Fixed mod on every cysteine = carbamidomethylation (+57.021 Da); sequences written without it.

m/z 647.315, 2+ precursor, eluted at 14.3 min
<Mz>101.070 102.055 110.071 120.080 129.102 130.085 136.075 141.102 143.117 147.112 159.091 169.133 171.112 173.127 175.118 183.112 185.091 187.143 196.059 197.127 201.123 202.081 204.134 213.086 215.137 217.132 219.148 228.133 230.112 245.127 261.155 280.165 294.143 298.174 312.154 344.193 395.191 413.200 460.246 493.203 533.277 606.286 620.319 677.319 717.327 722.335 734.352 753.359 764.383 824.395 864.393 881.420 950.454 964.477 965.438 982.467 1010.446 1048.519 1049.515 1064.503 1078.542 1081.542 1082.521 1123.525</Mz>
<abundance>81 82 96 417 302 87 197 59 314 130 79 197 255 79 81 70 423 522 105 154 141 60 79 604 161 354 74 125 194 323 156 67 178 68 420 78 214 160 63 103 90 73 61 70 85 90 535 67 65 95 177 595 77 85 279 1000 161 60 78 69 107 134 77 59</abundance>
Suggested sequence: DPVTFSNFRPN
Probability correct: 0.99
PTMs: none
Molecular formula: C58H84N16O18
Theoretical neutral mass: 1292.6149 Da
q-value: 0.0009
Protein match: Molybdenum cofactor sulfurase domain-containing protein (DDB_G0288165, Q54JB6)
Cleavage: one end was not made by the enzyme
Residues the ladder does not order: D1-P2, S6-N7, F8-R9, P10-N11
Annotation: {"982.467": "y8", "213.086": "b2", "881.420": "y7", "734.352": "y6", "185.091": "a2", "312.154": "b3", "120.080": "imm F", "965.438": "y8-NH3", "395.191": "b4-H2O", "169.133": "internal PV-CO", "230.112": "y2", "294.143": "b3-H2O", "864.393": "y7-NH3", "413.200": "b4", "197.127": "internal PV", "201.123": "internal VT", "1081.542": "y9", "533.277": "y4", "717.327": "y6-NH3", "173.127": "internal VT-CO", "183.112": "internal VT-H2O", "1064.503": "b9", "298.174": "internal PVT", "280.165": "internal PVT-H2O", "202.081": "internal SN"}

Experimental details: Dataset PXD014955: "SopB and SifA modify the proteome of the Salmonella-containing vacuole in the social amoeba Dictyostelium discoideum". Species listed for the study: Dictyostelium discoideum and Salmonella enterica subsp. enterica serovar Typhimurium str. 14028S. Experimental condition: fraction: gel slice 6. The digesting enzyme was trypsin. The peptide ions were fragmented by HCD; the mass spectrometer was Q Exactive.